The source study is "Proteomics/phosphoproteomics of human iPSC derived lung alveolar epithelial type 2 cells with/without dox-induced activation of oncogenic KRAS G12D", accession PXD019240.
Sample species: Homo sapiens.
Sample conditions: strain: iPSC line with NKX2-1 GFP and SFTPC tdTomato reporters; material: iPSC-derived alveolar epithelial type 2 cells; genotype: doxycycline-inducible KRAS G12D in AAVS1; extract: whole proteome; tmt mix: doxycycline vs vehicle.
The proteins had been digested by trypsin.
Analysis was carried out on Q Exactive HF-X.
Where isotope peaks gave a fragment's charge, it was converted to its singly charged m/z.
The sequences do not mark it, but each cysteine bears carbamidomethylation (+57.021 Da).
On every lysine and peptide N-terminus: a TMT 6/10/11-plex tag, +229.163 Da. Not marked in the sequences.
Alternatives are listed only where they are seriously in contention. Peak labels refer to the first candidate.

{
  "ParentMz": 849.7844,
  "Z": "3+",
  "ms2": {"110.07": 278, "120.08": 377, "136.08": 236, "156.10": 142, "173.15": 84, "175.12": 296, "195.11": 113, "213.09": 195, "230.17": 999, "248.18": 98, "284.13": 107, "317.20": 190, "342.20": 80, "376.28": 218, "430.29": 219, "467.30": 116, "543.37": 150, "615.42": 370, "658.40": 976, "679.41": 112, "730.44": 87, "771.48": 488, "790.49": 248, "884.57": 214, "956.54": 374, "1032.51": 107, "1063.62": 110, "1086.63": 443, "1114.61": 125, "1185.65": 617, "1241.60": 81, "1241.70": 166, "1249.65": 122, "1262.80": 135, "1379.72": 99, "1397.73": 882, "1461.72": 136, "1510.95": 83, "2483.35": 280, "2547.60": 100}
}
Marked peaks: 175.12 is y_1 | 230.17 is tag ion | 284.13 is int PDA | 317.20 is b_1 | 342.20 is int LLD | 430.29 is b_2 | 543.37 is b_3 | 615.42 is y_3-CH4SO | 658.40 is b_4 | 679.41 is y_3 | 730.44 is y_4-CH4SO | 771.48 is b_5 | 884.57 is b_6 | 956.54 is y_6-CH4SO | 1086.63 is b_8 | 1114.61 is y_8-CH4SO | 1185.65 is y_9-CH4SO | 1249.65 is y_9 | 1397.73 is y_11-CH4SO | 1461.72 is y_11
First choice: SLLDIISDPDAGTPEDKM[Oxidation]R (confidence 0.99)
Formula: C103[13C]8H185N25[15N]2O38S; Mass error: +0.4 ppm; Explained intensity: 68%; Protein: Sec1 family domain-containing protein 1 (SCFD1, Q8WVM8); Protein positions: 437-455; Order not shown by the fragments: S7-D8, P9-D10, A11-D16, K17-M18